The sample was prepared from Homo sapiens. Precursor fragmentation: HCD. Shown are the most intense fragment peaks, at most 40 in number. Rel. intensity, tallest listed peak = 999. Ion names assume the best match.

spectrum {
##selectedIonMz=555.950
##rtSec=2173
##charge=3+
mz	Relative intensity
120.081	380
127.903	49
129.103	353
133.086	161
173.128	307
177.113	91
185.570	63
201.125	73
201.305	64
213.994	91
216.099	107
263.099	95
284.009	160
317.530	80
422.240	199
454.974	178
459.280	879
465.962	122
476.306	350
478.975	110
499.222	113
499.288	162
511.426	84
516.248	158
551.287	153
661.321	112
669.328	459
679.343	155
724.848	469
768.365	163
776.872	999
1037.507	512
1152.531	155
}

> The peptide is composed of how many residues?
Its length is 14 residues.

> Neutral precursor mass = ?
1664.828 Da [(m/z − 1.00728) × 3].

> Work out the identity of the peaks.
y3 +FQK (422.240) | y4 +E (551.287) | y5 +Q (679.343) | y8 +PNF (1037.507) | y9 +D (1152.531) | y11++ +GK (669.328) | y13++ +SQ (776.872) | b2 +IS (201.125) | y1-H2O (129.103) | y12-NH3++ (724.848) | y13-NH3++ (768.365) | a2 (173.128) | int(SQ) (216.099) | Imm-F (120.081)

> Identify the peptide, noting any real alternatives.
ISQGKDPNFQEFQK
Certainty: 0.90

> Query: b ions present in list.
b2.